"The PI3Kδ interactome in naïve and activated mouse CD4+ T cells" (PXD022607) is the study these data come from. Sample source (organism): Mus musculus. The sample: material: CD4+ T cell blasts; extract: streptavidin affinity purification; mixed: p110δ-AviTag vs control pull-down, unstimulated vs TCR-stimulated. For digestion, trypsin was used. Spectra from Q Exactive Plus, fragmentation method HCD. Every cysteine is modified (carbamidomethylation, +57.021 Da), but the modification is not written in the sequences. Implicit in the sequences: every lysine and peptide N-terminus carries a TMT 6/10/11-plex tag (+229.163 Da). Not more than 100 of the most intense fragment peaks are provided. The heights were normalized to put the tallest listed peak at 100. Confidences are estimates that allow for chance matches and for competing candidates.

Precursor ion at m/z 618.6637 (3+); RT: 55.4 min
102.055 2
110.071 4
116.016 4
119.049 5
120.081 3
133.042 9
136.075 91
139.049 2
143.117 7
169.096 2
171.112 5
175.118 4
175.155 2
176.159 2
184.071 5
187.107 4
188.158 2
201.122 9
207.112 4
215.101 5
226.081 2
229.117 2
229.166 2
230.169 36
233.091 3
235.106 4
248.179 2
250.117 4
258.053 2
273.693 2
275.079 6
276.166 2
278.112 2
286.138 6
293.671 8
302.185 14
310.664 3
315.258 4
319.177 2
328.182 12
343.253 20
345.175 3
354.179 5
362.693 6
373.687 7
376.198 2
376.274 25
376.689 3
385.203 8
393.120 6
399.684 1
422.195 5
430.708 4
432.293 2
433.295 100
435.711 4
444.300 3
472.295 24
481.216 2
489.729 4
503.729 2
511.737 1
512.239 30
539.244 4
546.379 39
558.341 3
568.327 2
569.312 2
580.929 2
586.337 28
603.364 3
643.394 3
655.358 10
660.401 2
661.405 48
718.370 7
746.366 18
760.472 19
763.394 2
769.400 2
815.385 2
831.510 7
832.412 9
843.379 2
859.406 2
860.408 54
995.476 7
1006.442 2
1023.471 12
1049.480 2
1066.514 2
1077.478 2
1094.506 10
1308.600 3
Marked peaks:
imm E 102.055
imm C(cam) 133.042
imm Y 136.075
int(AV-CO) 143.117
int(AV) 171.112
int(VD-CO) 187.107
int(DL-CO) 201.122
int(YA-CO) 207.112
int(VD) 215.101
int(DL) 229.117
cleaved tag 230.169
int(YA) 235.106
int(NY-CO) 250.117
y3++ 273.693
int(NC) 275.079
int(NY) 278.112
int(AVD) 286.138
a1 315.258
int(VDL) 328.182
b1 343.253
y1 376.274
int(VDLG) 385.203
y2 433.295
a2 444.300
b2 472.295
y3 546.379
a3 558.341
b3-H2O 568.327
b3-NH3 569.312
b3 586.337
y4-H2O 643.394
y4 661.405
a4 718.370
b4 746.366
y5 760.472
y6 831.510
a5 832.412
b5-NH3 843.379
b5 860.408
a6 995.476
b6-NH3 1006.442
b6 1023.471
a7 1066.514
b7-NH3 1077.478
b7 1094.506
b9 1308.600
Proposed peptide: LENCNYAVDLGK
Certainty: 99%
Competing matches: none found
Modifications: only the fixed ones
Molecular formula: C75[13C]8H134N18[15N]2O25S
Bonds covered: 11 of 11
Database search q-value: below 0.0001
Protein match: Plastin-2 (Lcp1, Q61233)
Organism: Mus musculus
Precursor neutral mass: 1852.969 Da
Residues whose order the peaks leave open: none